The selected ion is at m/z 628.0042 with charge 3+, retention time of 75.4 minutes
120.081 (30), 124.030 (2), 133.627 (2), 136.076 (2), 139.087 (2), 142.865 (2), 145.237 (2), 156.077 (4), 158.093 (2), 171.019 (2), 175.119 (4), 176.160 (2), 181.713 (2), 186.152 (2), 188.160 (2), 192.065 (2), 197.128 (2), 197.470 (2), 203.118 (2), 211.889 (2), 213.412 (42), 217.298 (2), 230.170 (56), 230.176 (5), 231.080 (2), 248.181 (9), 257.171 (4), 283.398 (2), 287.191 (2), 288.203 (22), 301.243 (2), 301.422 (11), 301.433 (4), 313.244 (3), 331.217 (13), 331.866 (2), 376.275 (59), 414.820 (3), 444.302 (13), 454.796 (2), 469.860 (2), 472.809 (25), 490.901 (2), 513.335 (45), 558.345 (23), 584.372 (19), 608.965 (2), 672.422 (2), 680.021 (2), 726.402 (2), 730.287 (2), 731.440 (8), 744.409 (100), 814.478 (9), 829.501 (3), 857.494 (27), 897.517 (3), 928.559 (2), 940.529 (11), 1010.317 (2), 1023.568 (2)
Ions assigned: {"376.275": "y1+ +K(+229.16)", "513.335": "y2+ +H", "257.171": "y2++", "584.372": "y3+ +A", "731.440": "y4+ +F", "331.217": "b1+ +(+229.16)-T", "444.302": "b2+ +L", "558.345": "b3+ +N", "744.409": "b5+ +AD", "857.494": "b6+ +L", "814.478": "y5-CH4SO+", "726.402": "b5-H2O+", "940.529": "b7-CH4SO+", "829.501": "a6+", "120.081": "Imm-F", "230.170": "tag ion"}
Best candidate: (+229.16)-TLNADLM(+15.99)M(+15.99)FAHK(+229.16)
Conf.: 0.99
Modifications: a TMT 6/10/11-plex tag on the N-terminus, oxidation on M7, oxidation on M8 and a TMT 6/10/11-plex tag on K12
Theoretical neutral mass: 1880.9894 Da
Matched intensity: 68%
Bond coverage: 9 of 11
Source protein: Laminin subunit alpha-2 (Lama2, Q60675)
Residues: 246-257
Organism: Mus musculus
Neutral mass: 1880.991 Da
Order not shown by the fragments: A4-D5

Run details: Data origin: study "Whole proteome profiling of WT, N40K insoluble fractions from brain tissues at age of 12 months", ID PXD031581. Species sampled: Mus musculus. Cleavage enzyme: trypsin. The fragmentation method was HCD, and the measurements were made on Q Exactive HF.